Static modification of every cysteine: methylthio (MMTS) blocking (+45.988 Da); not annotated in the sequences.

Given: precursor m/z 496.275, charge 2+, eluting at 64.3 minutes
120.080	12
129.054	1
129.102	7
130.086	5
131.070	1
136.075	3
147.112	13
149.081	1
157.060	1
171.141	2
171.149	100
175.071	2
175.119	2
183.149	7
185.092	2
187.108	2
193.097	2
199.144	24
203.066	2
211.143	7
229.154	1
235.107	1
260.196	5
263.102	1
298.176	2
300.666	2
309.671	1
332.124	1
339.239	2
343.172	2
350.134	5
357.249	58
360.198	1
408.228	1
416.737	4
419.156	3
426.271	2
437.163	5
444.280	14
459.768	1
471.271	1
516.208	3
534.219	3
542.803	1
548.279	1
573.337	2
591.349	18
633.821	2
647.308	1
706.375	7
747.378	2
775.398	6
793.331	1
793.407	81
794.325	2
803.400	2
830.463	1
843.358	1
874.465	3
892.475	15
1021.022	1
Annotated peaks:
m/z 147.11: y1 +K
m/z 260.20: y2 +L
m/z 357.25: y3 +P
m/z 444.28: y4 +S
m/z 591.35: y5 +F
m/z 706.38: y6 +D
m/z 793.41: y7 +S
m/z 892.48: y8 +V
m/z 199.14: b2 +VV
m/z 129.10: y1-H2O
m/z 130.09: y1-NH3
m/z 339.24: y3-H2O
m/z 426.27: y4-H2O
m/z 573.34: y5-H2O
m/z 775.40: y7-H2O
m/z 874.47: y8-H2O
m/z 171.15: a2
m/z 175.07: internal SD-CO
m/z 183.15: internal PL-CO
m/z 185.09: internal SP
m/z 187.11: internal VS
m/z 203.07: internal SD
m/z 211.14: internal PL
m/z 235.11: internal FS
m/z 263.10: internal DF
m/z 298.18: internal SPL
m/z 332.12: internal SDF-H2O
m/z 350.13: internal SDF
m/z 437.16: internal SDFS
m/z 120.08: imm F
Candidate: VVSDFSPLK [firm]
Chemical formula: C46H74N10O14
Monoisotopic mass: 990.5386 Da
Explained intensity: 88%
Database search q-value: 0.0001
Precursor neutral mass: 990.535 Da
Order not shown by the fragments: none

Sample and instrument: In terms of species, the sample is from Marchantia polymorpha. The digestion used trypsin. The measurements used Orbitrap Exploris 480 as the mass spectrometer and HCD for fragmentation.